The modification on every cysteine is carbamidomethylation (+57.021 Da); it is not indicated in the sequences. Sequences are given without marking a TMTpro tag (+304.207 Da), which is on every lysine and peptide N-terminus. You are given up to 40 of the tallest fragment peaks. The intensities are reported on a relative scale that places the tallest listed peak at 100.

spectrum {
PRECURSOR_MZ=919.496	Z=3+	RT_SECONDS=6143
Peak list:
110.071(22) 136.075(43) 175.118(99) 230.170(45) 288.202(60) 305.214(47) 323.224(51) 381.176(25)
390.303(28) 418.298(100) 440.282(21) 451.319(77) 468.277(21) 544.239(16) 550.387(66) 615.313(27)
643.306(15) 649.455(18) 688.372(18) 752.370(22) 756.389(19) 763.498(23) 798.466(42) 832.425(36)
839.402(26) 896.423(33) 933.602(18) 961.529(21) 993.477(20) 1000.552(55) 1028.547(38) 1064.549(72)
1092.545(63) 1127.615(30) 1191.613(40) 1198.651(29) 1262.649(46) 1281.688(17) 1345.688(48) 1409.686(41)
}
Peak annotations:
y1 451.319
a7 1064.549
y2 550.387
b7 1092.545
b10-64 1345.688
cleaved tag 305.214
b9 1262.649
immonium Y 136.075
b10 1409.686
b8 1191.613
b7-64 1028.547
b5-64 832.425
b5 896.423
b8-64 1127.615
b9-64 1198.651
b2 615.313
b4 839.402
y4 763.498
immonium H 110.071
b3 752.370
b1 468.277
a1 440.282
b6 993.477
b3-64 688.372
y6 933.602
y3 649.455
What it could be:
1. YM[Oxidation]HSGPVVAM[Oxidation]VWEGLNVVK	99%
Modifications: oxidation on M2 and oxidation on M10
Elemental formula: C113[13C]14H200N26[15N]4O33S2
Explained intensity: 61%
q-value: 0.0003
Order taken from the database: V11-E13, G14-L15

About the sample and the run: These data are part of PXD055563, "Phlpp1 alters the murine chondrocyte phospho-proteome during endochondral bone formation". This one is from Mus musculus. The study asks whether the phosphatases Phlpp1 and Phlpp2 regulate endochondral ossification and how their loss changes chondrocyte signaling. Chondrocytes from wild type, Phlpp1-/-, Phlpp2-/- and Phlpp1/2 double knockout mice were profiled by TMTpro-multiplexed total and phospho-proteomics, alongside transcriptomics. Recorded for this sample: material: chondrocytes; extract: total protein (unenriched); fraction: 01. The proteins were cleaved with trypsin. The instrument used was Orbitrap Fusion Lumos.